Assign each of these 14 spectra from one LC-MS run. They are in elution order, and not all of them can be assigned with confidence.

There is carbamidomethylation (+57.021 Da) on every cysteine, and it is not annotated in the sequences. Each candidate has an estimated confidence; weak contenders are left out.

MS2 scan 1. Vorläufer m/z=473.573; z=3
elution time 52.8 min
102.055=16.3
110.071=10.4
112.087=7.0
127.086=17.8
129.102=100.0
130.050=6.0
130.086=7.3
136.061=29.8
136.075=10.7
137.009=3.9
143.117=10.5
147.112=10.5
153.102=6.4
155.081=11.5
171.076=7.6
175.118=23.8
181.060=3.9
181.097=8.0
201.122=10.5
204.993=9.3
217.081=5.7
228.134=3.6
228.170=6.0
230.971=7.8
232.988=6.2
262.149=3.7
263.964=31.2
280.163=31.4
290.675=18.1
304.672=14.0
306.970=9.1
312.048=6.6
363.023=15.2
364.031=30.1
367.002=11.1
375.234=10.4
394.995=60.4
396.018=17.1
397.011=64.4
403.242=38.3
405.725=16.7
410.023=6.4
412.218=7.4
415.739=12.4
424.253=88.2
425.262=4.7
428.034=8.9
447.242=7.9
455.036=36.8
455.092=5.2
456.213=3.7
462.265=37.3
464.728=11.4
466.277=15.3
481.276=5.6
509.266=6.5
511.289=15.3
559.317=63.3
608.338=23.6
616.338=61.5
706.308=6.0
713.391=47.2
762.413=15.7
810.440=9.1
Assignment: no confident match
Observed mass: 1417.697 Da

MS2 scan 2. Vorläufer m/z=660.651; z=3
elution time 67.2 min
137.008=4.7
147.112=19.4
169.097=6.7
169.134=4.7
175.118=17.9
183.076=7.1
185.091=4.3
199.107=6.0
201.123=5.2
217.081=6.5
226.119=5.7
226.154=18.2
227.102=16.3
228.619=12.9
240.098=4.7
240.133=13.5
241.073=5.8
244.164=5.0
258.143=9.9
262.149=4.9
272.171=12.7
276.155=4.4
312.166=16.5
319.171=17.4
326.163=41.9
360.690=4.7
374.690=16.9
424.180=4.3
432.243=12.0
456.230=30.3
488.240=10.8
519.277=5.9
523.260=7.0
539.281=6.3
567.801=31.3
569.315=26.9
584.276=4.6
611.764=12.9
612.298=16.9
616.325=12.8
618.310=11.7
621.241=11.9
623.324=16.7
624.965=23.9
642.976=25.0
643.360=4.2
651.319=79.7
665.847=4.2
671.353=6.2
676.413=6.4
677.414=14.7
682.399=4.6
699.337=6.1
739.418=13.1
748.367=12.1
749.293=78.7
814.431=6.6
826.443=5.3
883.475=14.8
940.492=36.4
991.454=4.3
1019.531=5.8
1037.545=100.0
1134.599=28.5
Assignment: (ac)-AS(ph)PSRQPPPGGSGLLHGSR
Certainty: 90%
Alternative assignments: (ac)-ASPS(ph)RQPPPGGSGLLHGSR (confidence 10%)
Observed mass: 1978.931 Da
Labelled peaks (best match): 1037.55 is y11, 651.32 is b6-H3PO4, 749.29 is b6, 326.16 is b6-H3PO4^2, 940.49 is y10, 567.80 is y12^2, 456.23 is y4, 1134.60 is y12, 569.32 is y5, 175.12 is y1, 319.17 is y3, 374.69 is b7-H3PO4^2, 883.48 is y9, 240.13 is SGL-H2O internal, 739.42 is y7, 228.62 is y4^2, 616.33 is y13^2, 748.37 is b7-H3PO4, 621.24 is b5, 258.14 is SGL internal, 183.08 is b2-H3PO4, 523.26 is b5-H3PO4, 671.35 is y14-H2O^2, 519.28 is y11^2, 1019.53 is y11-H2O, 226.12 is QP internal, 826.44 is y8, 262.15 is y2, 682.40 is y6, 276.16 is y5-H2O^2, 185.09 is PS internal

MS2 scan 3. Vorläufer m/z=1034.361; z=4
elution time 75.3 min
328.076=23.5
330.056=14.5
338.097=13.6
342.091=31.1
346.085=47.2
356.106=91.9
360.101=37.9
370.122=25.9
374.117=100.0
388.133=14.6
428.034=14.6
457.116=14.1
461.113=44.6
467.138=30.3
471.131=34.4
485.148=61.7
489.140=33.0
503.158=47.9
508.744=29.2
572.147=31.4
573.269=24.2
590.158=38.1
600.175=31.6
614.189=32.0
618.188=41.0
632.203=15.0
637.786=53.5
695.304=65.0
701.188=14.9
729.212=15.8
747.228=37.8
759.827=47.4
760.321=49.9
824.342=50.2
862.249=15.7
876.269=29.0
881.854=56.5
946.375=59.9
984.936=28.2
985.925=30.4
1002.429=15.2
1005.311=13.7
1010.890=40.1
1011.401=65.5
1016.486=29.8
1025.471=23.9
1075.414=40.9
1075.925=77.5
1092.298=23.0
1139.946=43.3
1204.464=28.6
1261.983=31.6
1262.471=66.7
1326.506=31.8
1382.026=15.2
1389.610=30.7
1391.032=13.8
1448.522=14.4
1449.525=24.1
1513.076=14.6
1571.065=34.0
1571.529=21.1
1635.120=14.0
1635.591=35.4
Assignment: unidentified
Observed mass: 4133.415 Da

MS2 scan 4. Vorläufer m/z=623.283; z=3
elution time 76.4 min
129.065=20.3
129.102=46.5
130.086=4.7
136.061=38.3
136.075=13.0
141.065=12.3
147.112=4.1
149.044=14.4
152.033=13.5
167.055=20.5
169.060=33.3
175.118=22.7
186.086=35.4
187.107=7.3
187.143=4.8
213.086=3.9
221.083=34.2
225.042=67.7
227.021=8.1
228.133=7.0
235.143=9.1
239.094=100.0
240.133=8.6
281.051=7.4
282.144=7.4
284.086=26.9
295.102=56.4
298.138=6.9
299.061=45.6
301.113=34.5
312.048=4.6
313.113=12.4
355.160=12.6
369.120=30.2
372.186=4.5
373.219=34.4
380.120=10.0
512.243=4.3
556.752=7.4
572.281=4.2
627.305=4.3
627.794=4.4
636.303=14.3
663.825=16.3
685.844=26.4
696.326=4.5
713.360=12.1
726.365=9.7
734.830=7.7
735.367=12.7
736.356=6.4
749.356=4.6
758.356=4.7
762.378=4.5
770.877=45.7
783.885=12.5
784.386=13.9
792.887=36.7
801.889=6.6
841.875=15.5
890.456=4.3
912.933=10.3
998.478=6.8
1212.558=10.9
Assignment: GQDVVQEWRETS(ph)PTR
Certainty: 85%
Alternative assignments: GQDVVQEWRET(ph)SPTR (confidence 10%)
Observed mass: 1866.827 Da
Labelled peaks (best match): 792.89 is y13-H3PO4^2, 186.09 is b2, 301.11 is b3, 373.22 is y3, 169.06 is b2-NH3, 284.09 is b3-NH3, 685.84 is y11-H3PO4^2, 175.12 is y1, 841.88 is y13^2, 636.30 is y10-H3PO4^2, 734.83 is y11^2, 556.75 is y8^2, 627.31 is b6, 572.28 is y9-H3PO4^2

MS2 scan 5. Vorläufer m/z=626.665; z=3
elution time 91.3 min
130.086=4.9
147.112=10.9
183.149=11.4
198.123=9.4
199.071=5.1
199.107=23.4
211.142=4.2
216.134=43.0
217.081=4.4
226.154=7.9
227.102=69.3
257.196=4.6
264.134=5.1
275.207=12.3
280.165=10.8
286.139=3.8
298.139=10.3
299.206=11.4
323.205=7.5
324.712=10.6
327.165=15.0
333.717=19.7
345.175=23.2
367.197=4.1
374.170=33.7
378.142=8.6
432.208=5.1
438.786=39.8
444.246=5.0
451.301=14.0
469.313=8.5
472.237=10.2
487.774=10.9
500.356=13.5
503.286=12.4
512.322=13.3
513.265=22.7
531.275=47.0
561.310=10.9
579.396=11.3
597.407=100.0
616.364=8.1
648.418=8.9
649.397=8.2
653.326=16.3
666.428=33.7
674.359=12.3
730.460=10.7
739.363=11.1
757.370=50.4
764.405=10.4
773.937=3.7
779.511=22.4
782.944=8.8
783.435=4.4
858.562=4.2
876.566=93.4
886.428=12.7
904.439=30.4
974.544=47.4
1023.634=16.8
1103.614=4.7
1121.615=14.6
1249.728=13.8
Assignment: not identified
Observed mass: 1876.973 Da

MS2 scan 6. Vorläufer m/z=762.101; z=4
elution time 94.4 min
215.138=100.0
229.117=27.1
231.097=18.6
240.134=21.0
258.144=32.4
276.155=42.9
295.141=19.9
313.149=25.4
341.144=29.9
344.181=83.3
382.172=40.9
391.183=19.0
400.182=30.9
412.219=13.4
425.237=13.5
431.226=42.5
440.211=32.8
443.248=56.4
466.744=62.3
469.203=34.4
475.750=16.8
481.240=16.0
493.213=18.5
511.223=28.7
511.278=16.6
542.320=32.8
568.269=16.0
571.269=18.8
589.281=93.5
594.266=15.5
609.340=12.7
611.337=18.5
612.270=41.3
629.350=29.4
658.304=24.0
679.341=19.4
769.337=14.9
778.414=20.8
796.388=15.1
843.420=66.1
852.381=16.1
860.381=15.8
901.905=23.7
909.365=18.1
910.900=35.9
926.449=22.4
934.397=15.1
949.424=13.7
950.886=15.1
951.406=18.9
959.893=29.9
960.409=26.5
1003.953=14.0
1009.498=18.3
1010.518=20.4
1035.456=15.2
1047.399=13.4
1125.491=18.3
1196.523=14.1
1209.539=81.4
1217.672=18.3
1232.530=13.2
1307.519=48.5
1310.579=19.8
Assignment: TLEVVSPSQSVTGSAGHTPYYQS(ph)PTDEK
Certainty: 99%
Alternative assignments: nothing close
Observed mass: 3044.375 Da
Labelled peaks: 215.14 is b2, 589.28 is y5, 344.18 is b3, 1209.54 is y10-H3PO4, 443.25 is b4, 1307.52 is y10, 276.16 is y2, 910.90 is y17-H3PO4^2, 542.32 is b5, 258.14 is y2-H2O, 400.18 is SPSQ internal, 959.89 is y17^2, 629.35 is b6, 229.12 is EV internal, 313.15 is PSQ internal, 658.30 is y6-H3PO4, 1010.52 is b10-H2O, 295.14 is y5^2, 1310.58 is y11-H3PO4, 391.18 is y3, 571.27 is y5-H2O, 611.34 is b6-H2O, 909.37 is y16^2, 860.38 is y16-H3PO4^2, 950.89 is y17-H2O^2, 1003.95 is y19-H3PO4^2, 949.42 is y8-H3PO4, 425.24 is b4-H2O, 1047.40 is y8

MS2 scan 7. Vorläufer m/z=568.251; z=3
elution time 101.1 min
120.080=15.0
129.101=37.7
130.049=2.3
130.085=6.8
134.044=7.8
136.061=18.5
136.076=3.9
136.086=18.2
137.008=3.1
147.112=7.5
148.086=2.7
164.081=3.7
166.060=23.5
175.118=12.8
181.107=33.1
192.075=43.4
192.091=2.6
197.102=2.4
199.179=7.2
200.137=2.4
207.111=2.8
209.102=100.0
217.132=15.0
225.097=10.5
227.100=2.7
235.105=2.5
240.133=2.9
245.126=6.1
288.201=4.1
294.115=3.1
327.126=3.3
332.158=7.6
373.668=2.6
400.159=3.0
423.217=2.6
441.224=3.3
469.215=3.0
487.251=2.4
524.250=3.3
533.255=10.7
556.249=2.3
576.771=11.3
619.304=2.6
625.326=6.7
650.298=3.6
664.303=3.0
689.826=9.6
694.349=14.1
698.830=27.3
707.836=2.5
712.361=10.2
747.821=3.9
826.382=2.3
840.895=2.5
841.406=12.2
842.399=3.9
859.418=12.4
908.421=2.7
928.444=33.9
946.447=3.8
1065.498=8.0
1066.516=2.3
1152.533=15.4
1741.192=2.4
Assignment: AHPFSHS(ph)FSSYSIR
Certainty: 98%
Alternative assignments: nothing close
Observed mass: 1701.731 Da
Labelled peaks: 209.10 is b2, 928.44 is y8-H3PO4, 181.11 is a2, 698.83 is y12-H3PO4^2, 1152.53 is y10-H3PO4, 120.08 is immonium F, 217.13 is PF-CO internal, 694.35 is y6-H2O, 175.12 is y1, 859.42 is y7, 841.41 is y7-H2O, 576.77 is y10-H3PO4^2, 533.26 is y9-H3PO4^2, 225.10 is SH internal, 712.36 is y6, 1065.50 is y9-H3PO4, 332.16 is PFS internal, 625.33 is y5, 245.13 is PF internal, 288.20 is y2, 842.40 is y7-NH3, 747.82 is y12^2, 136.08 is immonium Y, 469.22 is HPFS internal, 207.11 is FS-CO internal, 373.67 is b7-H3PO4^2, 235.11 is FS internal, 197.10 is SH-CO internal

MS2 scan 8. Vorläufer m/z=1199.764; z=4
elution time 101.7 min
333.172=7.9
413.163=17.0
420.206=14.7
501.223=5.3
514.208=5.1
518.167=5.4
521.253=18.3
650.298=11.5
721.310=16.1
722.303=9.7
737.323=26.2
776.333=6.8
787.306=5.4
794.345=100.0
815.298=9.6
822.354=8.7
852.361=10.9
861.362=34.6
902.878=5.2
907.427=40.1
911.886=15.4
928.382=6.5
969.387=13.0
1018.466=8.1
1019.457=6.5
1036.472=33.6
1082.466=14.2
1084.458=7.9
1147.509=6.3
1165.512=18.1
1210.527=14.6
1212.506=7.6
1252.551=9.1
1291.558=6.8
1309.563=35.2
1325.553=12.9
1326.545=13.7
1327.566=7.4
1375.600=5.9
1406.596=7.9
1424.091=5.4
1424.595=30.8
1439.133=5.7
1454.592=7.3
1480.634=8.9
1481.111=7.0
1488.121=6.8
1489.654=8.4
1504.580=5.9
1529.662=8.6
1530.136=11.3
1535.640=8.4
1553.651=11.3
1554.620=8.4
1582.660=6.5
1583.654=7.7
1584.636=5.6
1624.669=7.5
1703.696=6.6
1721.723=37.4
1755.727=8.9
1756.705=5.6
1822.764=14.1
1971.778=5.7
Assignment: unassigned
Observed mass: 4795.027 Da

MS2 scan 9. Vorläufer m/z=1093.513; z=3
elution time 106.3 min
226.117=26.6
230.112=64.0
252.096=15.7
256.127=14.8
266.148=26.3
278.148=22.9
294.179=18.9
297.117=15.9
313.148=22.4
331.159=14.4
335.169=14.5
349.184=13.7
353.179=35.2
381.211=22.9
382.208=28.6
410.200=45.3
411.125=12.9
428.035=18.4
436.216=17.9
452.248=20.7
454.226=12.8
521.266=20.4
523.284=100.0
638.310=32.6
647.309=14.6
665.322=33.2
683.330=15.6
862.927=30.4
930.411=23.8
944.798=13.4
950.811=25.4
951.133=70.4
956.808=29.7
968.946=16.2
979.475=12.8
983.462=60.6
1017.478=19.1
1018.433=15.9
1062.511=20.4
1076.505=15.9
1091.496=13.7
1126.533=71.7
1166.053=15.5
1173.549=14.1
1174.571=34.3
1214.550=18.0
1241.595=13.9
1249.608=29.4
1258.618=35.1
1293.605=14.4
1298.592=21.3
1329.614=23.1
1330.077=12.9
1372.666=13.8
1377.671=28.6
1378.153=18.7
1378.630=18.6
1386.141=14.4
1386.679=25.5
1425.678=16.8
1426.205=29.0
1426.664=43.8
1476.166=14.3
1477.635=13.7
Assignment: TQTPPASPAPQPTEERLPSS(ph)PVYEDAASFK
Certainty: 70%
Alternative assignments: TQTPPASPAPQPTEERLPS(ph)SPVYEDAASFK (confidence 15%)
Source protein: Src substrate cortactin (CTTN, A0A1D5RDP4)
Observed mass: 3277.517 Da
Labelled peaks (best match): 523.28 is y5, 1126.53 is y10, 230.11 is b2, 983.46 is y27^3, 410.20 is b4-H2O, 353.18 is PPAS internal, 665.32 is b7-H2O, 638.31 is y6, 1249.61 is y23-H3PO4^2, 226.12 is PQ internal, 266.15 is PPA internal, 930.41 is y8, 381.21 is y3, 313.15 is b3-H2O, 1298.59 is y23^2, 452.25 is y4, 521.27 is PPASPA internal, 294.18 is y2, 1214.55 is y21^2, 683.33 is b7, 1166.05 is b22-H2O^2, 256.13 is PAS internal, 331.16 is b3

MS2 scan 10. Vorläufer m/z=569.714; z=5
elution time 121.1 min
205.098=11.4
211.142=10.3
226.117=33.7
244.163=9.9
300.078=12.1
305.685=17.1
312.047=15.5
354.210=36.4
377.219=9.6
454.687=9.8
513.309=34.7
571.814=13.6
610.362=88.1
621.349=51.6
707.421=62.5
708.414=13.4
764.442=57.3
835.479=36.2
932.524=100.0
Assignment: unknown
Observed mass: 2843.534 Da

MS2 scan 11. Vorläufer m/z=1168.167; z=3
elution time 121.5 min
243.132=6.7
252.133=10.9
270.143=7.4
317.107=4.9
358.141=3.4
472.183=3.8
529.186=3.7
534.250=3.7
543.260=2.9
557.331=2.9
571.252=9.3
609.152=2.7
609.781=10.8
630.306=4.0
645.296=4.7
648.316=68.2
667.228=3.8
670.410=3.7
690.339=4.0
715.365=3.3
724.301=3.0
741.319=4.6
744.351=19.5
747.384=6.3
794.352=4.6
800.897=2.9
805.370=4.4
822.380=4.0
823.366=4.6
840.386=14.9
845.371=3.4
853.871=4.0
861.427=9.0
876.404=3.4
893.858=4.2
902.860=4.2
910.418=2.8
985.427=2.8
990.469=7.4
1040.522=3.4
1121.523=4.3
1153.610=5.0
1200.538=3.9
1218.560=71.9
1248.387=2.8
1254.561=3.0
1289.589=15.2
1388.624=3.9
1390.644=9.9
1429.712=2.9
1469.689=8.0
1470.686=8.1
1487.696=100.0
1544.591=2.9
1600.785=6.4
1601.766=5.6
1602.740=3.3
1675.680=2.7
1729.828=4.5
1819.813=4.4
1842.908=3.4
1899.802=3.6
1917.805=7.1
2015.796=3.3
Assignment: GGDSPDS(ph)S(ph)PEEQKSVIEIPTAPMENVPSTESK
Certainty: 45%
Alternative assignments: GGDSPDSS(ph)PEEQKS(ph)VIEIPTAPMENVPSTESK (confidence 25%); GGDS(ph)PDSS(ph)PEEQKSVIEIPTAPMENVPSTESK (confidence 10%); GGDSPDS(ph)SPEEQKS(ph)VIEIPTAPMENVPSTESK (confidence 5%)
Observed mass: 3501.479 Da
Labelled peaks (best match): 1487.70 is y14, 1218.56 is y11, 648.32 is y6, 744.35 is y14^2, 1289.59 is y12, 252.13 is PTA-H2O internal, 609.78 is y11^2, 1390.64 is y13, 571.25 is PMENV internal, 861.43 is y8, 1470.69 is y14-H2O isotope, 1469.69 is y14-H2O, 990.47 is y9, 270.14 is PTA internal, 1917.81 is b18-H3PO4, 243.13 is IE internal, 1600.79 is y15, 747.38 is y7, 317.11 is b4, 645.30 is y12^2, 1729.83 is y16, 902.86 is b17-H3PO4^2, 630.31 is y6-H2O, 472.18 is PMEN internal, 529.19 is b6, 358.14 is PME internal, 1842.91 is y17, 2015.80 is b18, 800.90 is y15^2, 1248.39 is b12-H3PO4, 1675.68 is b16-H3PO4

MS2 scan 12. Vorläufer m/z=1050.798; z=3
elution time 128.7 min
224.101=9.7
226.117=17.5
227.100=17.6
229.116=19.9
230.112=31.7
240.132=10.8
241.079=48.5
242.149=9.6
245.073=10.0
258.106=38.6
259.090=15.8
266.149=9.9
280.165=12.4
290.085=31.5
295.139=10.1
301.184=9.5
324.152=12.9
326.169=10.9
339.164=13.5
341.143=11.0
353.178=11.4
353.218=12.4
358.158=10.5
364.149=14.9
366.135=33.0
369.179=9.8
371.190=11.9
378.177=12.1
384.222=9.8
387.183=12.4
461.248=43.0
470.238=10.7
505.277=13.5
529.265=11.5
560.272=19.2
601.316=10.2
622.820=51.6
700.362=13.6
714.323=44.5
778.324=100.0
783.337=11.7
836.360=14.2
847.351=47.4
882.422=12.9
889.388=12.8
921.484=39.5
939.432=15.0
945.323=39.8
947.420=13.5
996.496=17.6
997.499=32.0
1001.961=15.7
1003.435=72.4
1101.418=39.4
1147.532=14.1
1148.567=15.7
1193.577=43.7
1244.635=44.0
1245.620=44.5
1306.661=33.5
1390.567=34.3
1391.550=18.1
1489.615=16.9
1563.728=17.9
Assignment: FKTQPVTFDEIQEVEEEGVS(ph)PM(ox)EEEK
Certainty: 90%
Alternative assignments: nothing close
Observed mass: 3149.372 Da
Labelled peaks: 778.32 is y6, 1003.44 is y9-H3PO4, 847.35 is y7-H3PO4, 714.32 is y6-CH4SO, 1193.58 is b10, 945.32 is y7, 1101.42 is y9, 1390.57 is y12-H3PO4, 1306.66 is b11, 560.27 is PVTFD internal, 1489.62 is y13-H3PO4, 364.15 is TFD internal, 505.28 is b4, 387.18 is y3-H2O, 371.19 is EIQ internal, 353.18 is EIQ-H2O internal, 341.14 is y5^2, 358.16 is DEI internal

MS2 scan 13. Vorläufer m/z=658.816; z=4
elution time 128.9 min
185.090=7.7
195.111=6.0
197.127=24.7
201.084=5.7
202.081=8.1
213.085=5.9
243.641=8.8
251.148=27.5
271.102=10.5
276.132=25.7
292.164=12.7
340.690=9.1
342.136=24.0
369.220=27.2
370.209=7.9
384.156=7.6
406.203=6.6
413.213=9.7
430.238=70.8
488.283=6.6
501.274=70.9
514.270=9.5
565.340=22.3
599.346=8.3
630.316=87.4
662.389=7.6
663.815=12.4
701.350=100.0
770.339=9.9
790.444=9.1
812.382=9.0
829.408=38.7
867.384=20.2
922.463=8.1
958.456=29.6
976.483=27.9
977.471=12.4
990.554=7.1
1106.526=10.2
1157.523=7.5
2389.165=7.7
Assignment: SNS(ph)APLIHGLSDTSPVFQAEAPSAR
Certainty: 55%
Alternative assignments: SNSAPLIHGLSDTS(ph)PVFQAEAPSAR (confidence 15%); SNSAPLIHGLS(ph)DTSPVFQAEAPSAR (confidence 10%); S(ph)NSAPLIHGLSDTSPVFQAEAPSAR (confidence 5%)
Source protein: Protein FAM122A (FAM122A, F7F9H1)
Observed mass: 2631.235 Da
Labelled peaks (best match): 701.35 is y7, 630.32 is y6, 501.27 is y5, 430.24 is y4, 829.41 is y8, 958.46 is y9-H2O, 976.48 is y9, 251.15 is IH internal, 276.13 is FQ internal, 197.13 is PV internal, 342.14 is b4-H3PO4, 271.10 is b3-H3PO4, 770.34 is b15-H2O^2, 413.21 is y4-NH3, 812.38 is y8-NH3, 202.08 is b2, 185.09 is SP internal, 1157.52 is b11, 406.20 is y8-H2O^2, 201.08 is AE internal

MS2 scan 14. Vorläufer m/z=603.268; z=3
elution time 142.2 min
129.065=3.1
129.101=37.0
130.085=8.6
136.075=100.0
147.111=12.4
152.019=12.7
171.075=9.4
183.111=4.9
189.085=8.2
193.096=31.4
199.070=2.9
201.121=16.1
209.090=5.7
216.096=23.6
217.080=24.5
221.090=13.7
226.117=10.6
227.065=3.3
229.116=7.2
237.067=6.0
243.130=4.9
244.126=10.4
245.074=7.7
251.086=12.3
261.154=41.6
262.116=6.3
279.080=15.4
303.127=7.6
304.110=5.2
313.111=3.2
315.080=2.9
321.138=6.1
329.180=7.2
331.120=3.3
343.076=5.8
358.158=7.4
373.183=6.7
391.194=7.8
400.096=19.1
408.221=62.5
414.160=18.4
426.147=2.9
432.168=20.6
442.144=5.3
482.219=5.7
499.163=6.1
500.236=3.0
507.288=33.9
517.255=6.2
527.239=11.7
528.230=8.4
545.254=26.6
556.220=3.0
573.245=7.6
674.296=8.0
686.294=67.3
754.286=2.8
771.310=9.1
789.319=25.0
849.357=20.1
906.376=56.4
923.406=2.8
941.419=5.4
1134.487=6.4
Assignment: unassigned
Observed mass: 1806.782 Da

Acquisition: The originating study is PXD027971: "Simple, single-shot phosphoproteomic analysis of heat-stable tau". Species listed for the study: Macaca mulatta and Rattus norvegicus. Heat-stable (boiled, high salt, beta-mercaptoethanol) brain lysate; DTT or TCEP reduction, iodoacetamide alkylation, trypsin digestion, C18 desalting; total or TiO2-enriched phosphopeptides; nanoAcquity C18 140 min gradient, Q Exactive Plus, top-20 DDA HCD. Sample details: material: dorsolateral prefrontal cortex; time: 7 years of age; age group: young; extract: heat-stable fraction, TiO2 phosphopeptide enrichment. The proteins were cleaved with trypsin.